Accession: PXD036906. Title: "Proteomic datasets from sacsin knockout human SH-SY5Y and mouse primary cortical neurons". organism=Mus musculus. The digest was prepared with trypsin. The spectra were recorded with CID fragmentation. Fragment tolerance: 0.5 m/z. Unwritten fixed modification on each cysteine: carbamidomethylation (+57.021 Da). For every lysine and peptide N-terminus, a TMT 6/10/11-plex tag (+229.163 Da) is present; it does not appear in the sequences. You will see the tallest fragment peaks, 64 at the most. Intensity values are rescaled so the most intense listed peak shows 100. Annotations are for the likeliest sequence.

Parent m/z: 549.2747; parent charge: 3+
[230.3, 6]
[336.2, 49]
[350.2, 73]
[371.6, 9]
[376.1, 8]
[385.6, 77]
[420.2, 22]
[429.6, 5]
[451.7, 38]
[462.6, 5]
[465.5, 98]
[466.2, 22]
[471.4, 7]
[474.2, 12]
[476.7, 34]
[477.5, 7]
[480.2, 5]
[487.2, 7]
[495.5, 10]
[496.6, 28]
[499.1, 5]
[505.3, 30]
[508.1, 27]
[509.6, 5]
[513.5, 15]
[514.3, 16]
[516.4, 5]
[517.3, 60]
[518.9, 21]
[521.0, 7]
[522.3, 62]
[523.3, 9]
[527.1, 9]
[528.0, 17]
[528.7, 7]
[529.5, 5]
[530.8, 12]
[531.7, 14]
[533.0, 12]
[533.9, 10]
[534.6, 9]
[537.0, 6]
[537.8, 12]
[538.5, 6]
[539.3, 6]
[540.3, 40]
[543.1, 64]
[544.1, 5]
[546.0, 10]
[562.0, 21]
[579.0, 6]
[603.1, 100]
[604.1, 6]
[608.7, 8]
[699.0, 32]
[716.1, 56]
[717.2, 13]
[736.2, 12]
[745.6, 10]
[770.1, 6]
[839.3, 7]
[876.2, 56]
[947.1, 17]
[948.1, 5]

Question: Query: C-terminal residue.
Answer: Arginine [R].

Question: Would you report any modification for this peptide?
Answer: Negative.

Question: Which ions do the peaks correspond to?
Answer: b4^2 = 350.2; b5^2 = 385.6; b6^2 = 465.5; y9^2 = 474.2; b7^2 = 522.3; y5-18 = 528.0; y5 = 546.0; b3 = 562.0; b9^2 = 579.0; y6 = 603.1; y6 13C = 604.1; b4 = 699.0; y7 = 716.1; y7 13C = 717.2; b12^2 = 736.2; b5 = 770.1; y8 = 876.2; y9 = 947.1; y9 13C = 948.1

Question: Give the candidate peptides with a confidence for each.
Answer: ATCHACIGGTNVR, probability 99%

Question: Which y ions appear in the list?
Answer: y5, y6, y7, y8 and y9.

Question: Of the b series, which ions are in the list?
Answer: b3, b4, b5, b6, b7, b9 and b12.